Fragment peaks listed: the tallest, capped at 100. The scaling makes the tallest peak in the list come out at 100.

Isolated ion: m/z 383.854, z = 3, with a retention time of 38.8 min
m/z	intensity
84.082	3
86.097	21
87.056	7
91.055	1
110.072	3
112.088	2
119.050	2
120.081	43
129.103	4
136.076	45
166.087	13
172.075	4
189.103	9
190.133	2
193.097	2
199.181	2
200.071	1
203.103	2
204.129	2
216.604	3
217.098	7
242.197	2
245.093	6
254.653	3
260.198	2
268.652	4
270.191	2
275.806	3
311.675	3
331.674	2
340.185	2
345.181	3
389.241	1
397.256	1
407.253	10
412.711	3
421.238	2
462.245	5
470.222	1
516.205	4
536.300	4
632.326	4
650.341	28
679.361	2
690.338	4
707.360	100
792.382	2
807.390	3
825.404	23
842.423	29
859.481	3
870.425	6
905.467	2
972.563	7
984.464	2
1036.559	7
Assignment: RIHENGYNF
Est. probability: 99%
Modifications: none | Formula: C51H72N16O15 | Share of listed intensity explained: 66% | Observed mass: 1148.540 Da | Order taken from the database: R1-I2
Peak assignments: {"b6": 707.360, "immonium Y": 136.076, "immonium F": 120.081, "b5": 650.341, "immonium L/I": 86.097, "y1": 166.087, "b3": 407.253, "immonium N": 87.056, "b7": 870.425, "b4 2+": 268.652, "b6-NH3": 690.338, "b5-H2O": 632.326, "b4": 536.300, "immonium H": 110.072, "b6-H2O 2+": 345.181, "b2": 270.191, "a6": 679.361, "b3 2+": 204.129, "b8": 984.464, "immonium R-NH3": 112.088, "a2": 242.197, "b3-H2O": 389.241}

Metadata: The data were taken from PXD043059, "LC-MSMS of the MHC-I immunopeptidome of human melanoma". This sample is of Homo sapiens origin. Recorded for this sample: extract: MHC class I immunoprecipitated peptides. The peptides were measured without protease digestion. Instrument for these spectra: orbitrap.